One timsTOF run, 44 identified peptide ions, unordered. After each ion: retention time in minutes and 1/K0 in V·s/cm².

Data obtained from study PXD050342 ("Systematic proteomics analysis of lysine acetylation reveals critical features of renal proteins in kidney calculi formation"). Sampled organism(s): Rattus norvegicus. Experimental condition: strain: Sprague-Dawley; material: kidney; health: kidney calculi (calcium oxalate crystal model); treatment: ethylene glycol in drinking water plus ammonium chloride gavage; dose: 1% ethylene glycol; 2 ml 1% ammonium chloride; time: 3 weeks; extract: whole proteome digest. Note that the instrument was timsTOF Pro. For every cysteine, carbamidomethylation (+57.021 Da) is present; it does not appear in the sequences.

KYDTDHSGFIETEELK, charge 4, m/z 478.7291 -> 1/K0 0.815, RT 31.4 min
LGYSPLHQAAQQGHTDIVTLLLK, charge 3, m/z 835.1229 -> 1/K0 1.032, RT 71.0 min
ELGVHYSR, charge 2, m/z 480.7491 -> 1/K0 0.874, RT 13.0 min
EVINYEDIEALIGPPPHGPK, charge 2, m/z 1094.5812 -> 1/K0 1.319, RT 78.4 min
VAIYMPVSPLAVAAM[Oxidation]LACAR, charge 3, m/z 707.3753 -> 1/K0 1.021, RT 84.2 min
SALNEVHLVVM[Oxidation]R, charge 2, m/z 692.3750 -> 1/K0 1.036, RT 40.5 min
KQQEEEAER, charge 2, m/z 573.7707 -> 1/K0 0.876, RT 4.4 min
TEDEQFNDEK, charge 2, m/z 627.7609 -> 1/K0 0.946, RT 9.4 min
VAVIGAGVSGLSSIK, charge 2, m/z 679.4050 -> 1/K0 1.019, RT 56.6 min
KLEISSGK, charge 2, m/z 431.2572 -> 1/K0 0.810, RT 8.7 min
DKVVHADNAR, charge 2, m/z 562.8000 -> 1/K0 0.924, RT 6.3 min
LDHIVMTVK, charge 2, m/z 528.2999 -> 1/K0 0.937, RT 27.2 min
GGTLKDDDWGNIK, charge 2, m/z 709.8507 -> 1/K0 1.014, RT 27.8 min
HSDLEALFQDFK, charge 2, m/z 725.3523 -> 1/K0 1.037, RT 72.9 min
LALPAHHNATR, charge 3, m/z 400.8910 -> 1/K0 0.787, RT 9.1 min
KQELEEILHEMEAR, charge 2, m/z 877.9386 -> 1/K0 1.157, RT 60.2 min
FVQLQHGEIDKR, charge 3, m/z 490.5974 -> 1/K0 0.814, RT 17.0 min
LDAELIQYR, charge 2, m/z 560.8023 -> 1/K0 0.925, RT 44.7 min
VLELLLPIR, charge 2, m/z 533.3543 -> 1/K0 0.879, RT 79.3 min
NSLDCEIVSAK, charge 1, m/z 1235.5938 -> 1/K0 1.350, RT 28.9 min
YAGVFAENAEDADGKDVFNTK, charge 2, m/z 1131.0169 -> 1/K0 1.298, RT 47.0 min
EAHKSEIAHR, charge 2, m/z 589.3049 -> 1/K0 0.910, RT 4.2 min
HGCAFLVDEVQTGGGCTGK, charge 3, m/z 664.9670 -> 1/K0 0.952, RT 38.0 min
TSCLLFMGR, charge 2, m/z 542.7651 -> 1/K0 0.871, RT 54.2 min
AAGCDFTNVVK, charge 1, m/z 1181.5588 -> 1/K0 1.270, RT 30.6 min
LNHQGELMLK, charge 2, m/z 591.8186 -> 1/K0 0.957, RT 20.4 min
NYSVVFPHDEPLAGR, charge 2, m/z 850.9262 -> 1/K0 1.129, RT 47.9 min
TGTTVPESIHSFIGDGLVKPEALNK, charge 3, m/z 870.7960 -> 1/K0 1.070, RT 64.9 min
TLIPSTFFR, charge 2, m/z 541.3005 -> 1/K0 0.881, RT 69.3 min
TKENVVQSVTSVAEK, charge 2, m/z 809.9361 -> 1/K0 1.091, RT 31.4 min
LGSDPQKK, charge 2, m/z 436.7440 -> 1/K0 0.807, RT 5.6 min
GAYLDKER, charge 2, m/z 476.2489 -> 1/K0 0.870, RT 8.1 min
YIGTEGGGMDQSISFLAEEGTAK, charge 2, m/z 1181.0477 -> 1/K0 1.309, RT 68.6 min
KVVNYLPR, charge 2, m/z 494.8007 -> 1/K0 0.888, RT 19.9 min
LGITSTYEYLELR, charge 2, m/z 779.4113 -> 1/K0 1.096, RT 71.1 min
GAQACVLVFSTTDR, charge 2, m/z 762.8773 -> 1/K0 1.054, RT 51.3 min
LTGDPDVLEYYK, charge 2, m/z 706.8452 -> 1/K0 1.017, RT 52.2 min
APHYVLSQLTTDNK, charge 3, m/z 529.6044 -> 1/K0 0.805, RT 35.0 min
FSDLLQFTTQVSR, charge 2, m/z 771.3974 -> 1/K0 1.060, RT 71.6 min
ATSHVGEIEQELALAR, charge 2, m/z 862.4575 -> 1/K0 1.142, RT 49.7 min
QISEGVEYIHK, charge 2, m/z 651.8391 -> 1/K0 0.996, RT 22.2 min
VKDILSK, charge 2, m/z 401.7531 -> 1/K0 0.780, RT 11.3 min
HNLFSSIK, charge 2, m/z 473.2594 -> 1/K0 0.874, RT 26.8 min
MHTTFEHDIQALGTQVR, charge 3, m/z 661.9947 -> 1/K0 0.956, RT 44.4 min